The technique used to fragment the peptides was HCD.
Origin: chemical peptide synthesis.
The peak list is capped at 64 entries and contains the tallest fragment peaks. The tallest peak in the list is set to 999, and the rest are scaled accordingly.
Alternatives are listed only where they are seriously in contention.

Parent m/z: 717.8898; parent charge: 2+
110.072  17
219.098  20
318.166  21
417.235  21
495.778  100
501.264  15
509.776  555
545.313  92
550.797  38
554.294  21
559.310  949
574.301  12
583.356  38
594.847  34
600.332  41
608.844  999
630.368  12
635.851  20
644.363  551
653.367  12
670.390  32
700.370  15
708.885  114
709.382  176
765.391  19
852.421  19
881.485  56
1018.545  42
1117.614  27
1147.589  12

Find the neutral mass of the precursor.
Taking the proton mass 1.00728 off the m/z and then multiplying by 2 gives 1433.765 Da.

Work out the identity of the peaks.
219.10,y2
318.17,y3
417.24,y4
554.29,y5
765.39,y7
852.42,y8
583.36,b5
670.39,b6
881.49,b8
1018.55,b9
509.78,b9++
1117.61,b10
559.31,b10++
608.84,b11++
644.36,b12++
653.37,b6-NH3
501.26,b9-NH3++
550.80,b10-NH3++
600.33,b11-NH3++
635.85,b12-NH3++
708.89,precursor-H2O++
709.38,precursor-NH3++
110.07,immonium H

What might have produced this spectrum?
RLLAESPNHVVAE, probability 99%